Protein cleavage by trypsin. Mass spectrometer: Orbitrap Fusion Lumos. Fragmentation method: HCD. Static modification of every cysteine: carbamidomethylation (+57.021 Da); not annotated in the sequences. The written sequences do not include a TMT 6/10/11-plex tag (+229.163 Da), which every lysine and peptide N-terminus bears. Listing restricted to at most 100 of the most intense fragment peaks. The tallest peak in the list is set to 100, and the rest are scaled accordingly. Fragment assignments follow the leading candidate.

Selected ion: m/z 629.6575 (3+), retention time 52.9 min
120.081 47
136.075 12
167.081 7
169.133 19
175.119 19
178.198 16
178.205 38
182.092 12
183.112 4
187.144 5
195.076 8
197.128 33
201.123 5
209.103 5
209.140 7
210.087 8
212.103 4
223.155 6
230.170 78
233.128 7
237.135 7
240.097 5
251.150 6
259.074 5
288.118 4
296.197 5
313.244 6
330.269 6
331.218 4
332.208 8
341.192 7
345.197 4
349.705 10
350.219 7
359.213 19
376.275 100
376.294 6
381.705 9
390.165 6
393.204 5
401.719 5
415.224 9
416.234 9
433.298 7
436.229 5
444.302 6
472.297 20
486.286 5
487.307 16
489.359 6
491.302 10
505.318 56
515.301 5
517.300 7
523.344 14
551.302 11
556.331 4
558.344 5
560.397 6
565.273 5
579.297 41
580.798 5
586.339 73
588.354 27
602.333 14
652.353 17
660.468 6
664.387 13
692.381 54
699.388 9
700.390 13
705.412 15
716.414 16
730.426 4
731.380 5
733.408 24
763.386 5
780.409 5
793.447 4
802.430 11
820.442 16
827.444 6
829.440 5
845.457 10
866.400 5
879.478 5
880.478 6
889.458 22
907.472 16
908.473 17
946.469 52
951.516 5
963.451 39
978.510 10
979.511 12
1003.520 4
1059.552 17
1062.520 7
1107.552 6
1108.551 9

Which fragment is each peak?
[(120.081, "imm(F)"), (230.170, "intact tag"), (288.118, "SAE internal"), (331.218, "a1+"), (359.213, "b1+"), (376.275, "y1+"), (381.705, "y4-H2O++"), (444.302, "a2+"), (472.297, "b2+"), (487.307, "y2-H2O+"), (505.318, "y2+"), (558.344, "a3+"), (586.339, "b3+"), (588.354, "y3-CH4SO+"), (652.353, "y3+"), (705.412, "a4+"), (716.414, "y4-CH4SO+"), (733.408, "b4+"), (763.386, "y4-NH3+"), (780.409, "y4+"), (802.430, "b5-H2O+"), (820.442, "b5+"), (845.457, "y5-CH4SO+"), (879.478, "a6+"), (889.458, "b6-H2O+"), (907.472, "b6+"), (908.473, "b6+ M+1"), (978.510, "b7+"), (979.511, "b7+ M+1"), (1003.520, "y7-CH4SO+"), (1107.552, "b8+")]

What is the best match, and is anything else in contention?
ELNFSSAEQM(+15.99)EK (firm, 99%)

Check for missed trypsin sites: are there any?
Zero missed sites.